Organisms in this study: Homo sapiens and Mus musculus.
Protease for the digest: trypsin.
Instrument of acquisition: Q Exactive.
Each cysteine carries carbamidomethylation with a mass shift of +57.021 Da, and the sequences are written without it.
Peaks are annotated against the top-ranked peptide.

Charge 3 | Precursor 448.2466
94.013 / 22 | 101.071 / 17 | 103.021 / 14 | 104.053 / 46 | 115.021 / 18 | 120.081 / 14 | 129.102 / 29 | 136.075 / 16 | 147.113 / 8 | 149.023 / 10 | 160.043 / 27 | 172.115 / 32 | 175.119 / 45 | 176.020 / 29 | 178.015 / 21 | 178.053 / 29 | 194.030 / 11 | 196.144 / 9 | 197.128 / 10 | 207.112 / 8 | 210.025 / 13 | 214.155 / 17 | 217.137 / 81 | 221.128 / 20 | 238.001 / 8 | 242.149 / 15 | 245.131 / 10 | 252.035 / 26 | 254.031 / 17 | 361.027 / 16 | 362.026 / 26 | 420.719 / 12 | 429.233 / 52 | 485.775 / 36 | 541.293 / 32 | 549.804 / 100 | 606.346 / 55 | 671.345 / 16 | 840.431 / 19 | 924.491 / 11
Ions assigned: 175.119 (y1), 429.233 (y7(2+)), 485.775 (y8(2+)), 549.804 (y9(2+)), 606.346 (y10(2+)), 245.131 (b2), 840.431 (y7-17), 420.719 (y7-17(2+)), 541.293 (y9-17(2+)), 217.137 (a2), 214.155 (internal LQ-28), 242.149 (internal LQ), 101.071 (immonium Q), 104.053 (immonium M)
Best hit: MLQIPNRSLDR [0.99]
Modified residues: none; Formula: C56H99N19O17S; Theoretical neutral mass: 1341.7187 Da; Matched intensity: 54%; Source protein: Large ribosomal subunit protein bL17m (MRPL17, Q9NRX2); Precursor neutral mass: 1341.718 Da